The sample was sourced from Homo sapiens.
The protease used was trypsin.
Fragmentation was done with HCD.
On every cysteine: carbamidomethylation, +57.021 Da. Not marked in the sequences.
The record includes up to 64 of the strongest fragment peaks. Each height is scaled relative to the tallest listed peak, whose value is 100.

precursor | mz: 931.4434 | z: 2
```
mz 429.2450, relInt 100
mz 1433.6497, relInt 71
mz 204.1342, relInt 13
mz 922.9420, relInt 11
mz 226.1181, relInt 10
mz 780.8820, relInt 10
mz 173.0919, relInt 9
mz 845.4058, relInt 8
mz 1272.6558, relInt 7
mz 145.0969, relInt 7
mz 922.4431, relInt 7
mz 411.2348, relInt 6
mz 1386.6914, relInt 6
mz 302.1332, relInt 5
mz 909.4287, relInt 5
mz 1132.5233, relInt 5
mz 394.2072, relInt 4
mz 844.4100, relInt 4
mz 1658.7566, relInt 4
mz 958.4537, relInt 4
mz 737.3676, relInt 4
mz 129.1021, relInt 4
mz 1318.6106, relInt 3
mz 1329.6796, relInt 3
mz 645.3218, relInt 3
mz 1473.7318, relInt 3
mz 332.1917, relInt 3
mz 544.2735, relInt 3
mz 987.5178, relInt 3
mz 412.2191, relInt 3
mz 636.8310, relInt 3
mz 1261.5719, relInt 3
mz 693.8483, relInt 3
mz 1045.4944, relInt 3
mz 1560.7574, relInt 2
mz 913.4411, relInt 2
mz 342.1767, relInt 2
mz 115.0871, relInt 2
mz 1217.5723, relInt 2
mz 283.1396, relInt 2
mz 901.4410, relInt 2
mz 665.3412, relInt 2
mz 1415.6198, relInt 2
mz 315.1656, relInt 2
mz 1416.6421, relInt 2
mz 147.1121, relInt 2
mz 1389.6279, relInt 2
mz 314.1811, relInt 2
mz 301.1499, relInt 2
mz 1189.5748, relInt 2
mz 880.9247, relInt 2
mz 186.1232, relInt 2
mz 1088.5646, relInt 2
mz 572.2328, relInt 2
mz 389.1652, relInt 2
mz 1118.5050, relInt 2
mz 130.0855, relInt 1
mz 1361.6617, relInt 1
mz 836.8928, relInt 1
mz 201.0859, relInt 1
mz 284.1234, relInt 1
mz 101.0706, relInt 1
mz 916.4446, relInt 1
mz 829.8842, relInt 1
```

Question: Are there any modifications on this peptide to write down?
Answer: Nope.

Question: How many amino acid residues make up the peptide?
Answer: Number of residues: 19.

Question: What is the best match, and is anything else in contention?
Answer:
1. TAESSGGPSTSRVTDPQGK (good)

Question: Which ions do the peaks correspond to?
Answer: y(4)+ (429.2450), b(15)+ (1433.6497), y(2)+ (204.1342), prec-NH3++ (922.9420), PQ internal (226.1181), y(16)++ (780.8820), b(2)+ (173.0919), y(17)++ (845.4058), y(12)+ (1272.6558), a(2)+ (145.0969), prec-H2O++ (922.4431), y(4)-H2O+ (411.2348), y(14)+ (1386.6914), b(3)+ (302.1332), b(17)+ (1658.7566), y(15)++ (737.3676), y(1)-H2O+ (129.1021), b(14)+ (1318.6106), y(13)+ (1329.6796), y(6)+ (645.3218), y(15)+ (1473.7318), y(3)+ (332.1917), y(5)+ (544.2735), y(9)+ (987.5178), y(4)-NH3+ (412.2191), y(12)++ (636.8310), y(14)++ (693.8483), y(16)+ (1560.7574), b(13)+ (1217.5723), PQG internal (283.1396), y(13)++ (665.3412), b(15)-H2O+ (1415.6198), y(3)-NH3+ (315.1656), y(1)+ (147.1121), y(3)-H2O+ (314.1811), a(13)+ (1189.5748), y(18)++ (880.9247), y(2)-H2O+ (186.1232), y(10)+ (1088.5646), b(7)-H2O+ (572.2328), b(4)+ (389.1652), b(12)+ (1118.5050), y(1)-NH3+ (130.0855), y(17)-NH3++ (836.8928), AE internal (201.0859), b(3)-H2O+ (284.1234), Imm-Q (101.0706), b(17)++ (829.8842)

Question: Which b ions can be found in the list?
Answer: b2, b3, b4, b12, b13, b14, b15 and b17.

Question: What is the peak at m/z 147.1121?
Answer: That peak, m/z 147.1121, is y(1)+: the last residue (K), charge 1+.